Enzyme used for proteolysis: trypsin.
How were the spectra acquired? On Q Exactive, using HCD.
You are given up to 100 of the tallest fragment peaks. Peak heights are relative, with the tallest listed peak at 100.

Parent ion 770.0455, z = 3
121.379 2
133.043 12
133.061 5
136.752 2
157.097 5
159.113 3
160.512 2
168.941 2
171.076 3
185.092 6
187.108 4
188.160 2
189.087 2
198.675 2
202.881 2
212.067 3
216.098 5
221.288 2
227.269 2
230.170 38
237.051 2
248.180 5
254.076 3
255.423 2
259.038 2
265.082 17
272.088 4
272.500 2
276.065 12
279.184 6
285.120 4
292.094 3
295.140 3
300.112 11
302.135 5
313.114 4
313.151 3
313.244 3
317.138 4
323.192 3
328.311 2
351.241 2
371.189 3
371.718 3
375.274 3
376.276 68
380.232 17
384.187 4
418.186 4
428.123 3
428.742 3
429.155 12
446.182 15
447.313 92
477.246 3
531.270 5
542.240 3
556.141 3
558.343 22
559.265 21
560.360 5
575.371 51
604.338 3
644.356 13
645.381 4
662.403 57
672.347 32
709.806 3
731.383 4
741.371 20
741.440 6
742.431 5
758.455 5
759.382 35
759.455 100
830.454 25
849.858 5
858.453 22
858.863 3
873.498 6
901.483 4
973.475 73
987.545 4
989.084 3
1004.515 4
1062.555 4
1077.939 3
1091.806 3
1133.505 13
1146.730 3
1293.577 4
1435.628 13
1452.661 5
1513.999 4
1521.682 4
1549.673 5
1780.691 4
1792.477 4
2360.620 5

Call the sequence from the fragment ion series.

Precursor m/z 770.0455 at 3+ works out to 2307.115 Da neutral mass.

y fragments, read from the C-terminus, starting with one water and one proton (19.018):
y1 376.276: +357.258 = K(+229.16)
y2 447.313: +71.037 = A
y3 575.371: +128.058 = Q
y4 662.403: +87.032 = S
y5 759.455: +97.052 = P
y6 873.498: +114.043 = N
y7 987.545: +114.047 = N
Subtracting the last y ion from MH+: 1320.58 = a gap that this step does not resolve

Stepping through the b ions from the N-terminus, beginning from a proton (1.007):
b2 317.138: +316.131 = a gap (could be C(+57.02) + R, in either order)
b3 446.182: +129.044 = E
b4 559.265: +113.083 = L/I
b5 672.347: +113.082 = L/I
b6 759.382: +87.035 = S
b7 858.453: +99.071 = V
b8 973.475: +115.022 = D
b9 1133.505: +160.030 = C(+57.02)
b 1435.628: +302.123 = a gap that this step does not resolve
b 1549.673: +114.045 = N

Across the two ladders, b 1133.505 to the complement of y 987.545: 188.08 = a gap (could be G + M, or S + T, in either order)

So far the sequence reads <316.131>ELLSVDC[Carbamidomethyl]<188.08>NNPSQAK[TMT6plex], with masses in place of the unread parts. L is written for L/I.

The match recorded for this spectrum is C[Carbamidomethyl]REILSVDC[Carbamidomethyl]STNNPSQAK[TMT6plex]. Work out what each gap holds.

316.131 = C[Carbamidomethyl]R (calculated 316.132)
188.08 = ST (calculated 188.080)
The whole peptide comes to 2307.115 Da, against 2307.115 measured.

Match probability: 0.99
Ion assignments: y5 at 759.455 | y2 at 447.313 | b8 at 973.475 | y1 at 376.276 | y4 at 662.403 | y3 at 575.371 | intact tag at 230.170 | b6 at 759.382 | b5 at 672.347 | a7 at 830.454 | b7 at 858.453 | y3-NH3 at 558.343 | b4 at 559.265 | b6-H2O at 741.371 | y5++ at 380.232 | b3 at 446.182 | a5 at 644.356 | b12 at 1435.628 | b9 at 1133.505 | b3-NH3 at 429.155 | a1 at 133.043 | DC[Carbamidomethyl] internal at 276.065 | b2-NH3 at 300.112 | y5-H2O at 741.440 | y6 at 873.498 | PS internal at 185.092 | a4 at 531.270 | SVD internal at 302.135 | TN internal at 216.098 | y5-NH3 at 742.431 | b13 at 1549.673 | PS-CO internal at 157.097 | b2 at 317.138 | SV internal at 187.108 | y7 at 987.545 | y4-NH3 at 645.381 | a6 at 731.383 | PSQA internal at 384.187 | a13 at 1521.682 | a3 at 418.186 | b15-NH3++ at 858.863 | ST-H2O internal at 171.076 | y5-NH3++ at 371.718 | b12-NH3++ at 709.806 | PSQ internal at 313.151 | b6-H2O++ at 371.189 | y4-NH3++ at 323.192 | b4-NH3 at 542.240 | y6-NH3++ at 428.742 | PSQ-H2O internal at 295.140 | SV-CO internal at 159.113 | ST internal at 189.087